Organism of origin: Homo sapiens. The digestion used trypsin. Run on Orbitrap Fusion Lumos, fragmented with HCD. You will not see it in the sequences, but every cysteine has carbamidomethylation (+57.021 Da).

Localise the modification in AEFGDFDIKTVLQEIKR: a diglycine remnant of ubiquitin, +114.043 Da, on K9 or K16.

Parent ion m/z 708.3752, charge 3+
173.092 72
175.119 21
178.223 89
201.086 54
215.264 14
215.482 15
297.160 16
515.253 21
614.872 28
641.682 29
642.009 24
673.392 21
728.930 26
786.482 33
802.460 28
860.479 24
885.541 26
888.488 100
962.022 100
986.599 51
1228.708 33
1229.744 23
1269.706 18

Answer: K9 (AEFGDFDIK[GG]TVLQEIKR). Looking at y6 at 786.482, y7 at 885.541 and y8 at 986.599, the match is with K9, not with K16.

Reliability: almost certain, 99%
Peak assignments:
| m/z | ion |
|---|---|
| 173.092 | a2 |
| 175.119 | y1 |
| 201.086 | b2 |
| 614.872 | y9++ |
| 641.682 | y15+++ |
| 673.392 | y5 |
| 728.930 | y11++ |
| 786.482 | y6 |
| 802.460 | y12++ |
| 885.541 | y7 |
| 888.488 | y14++ |
| 962.022 | y15++ |
| 986.599 | y8 |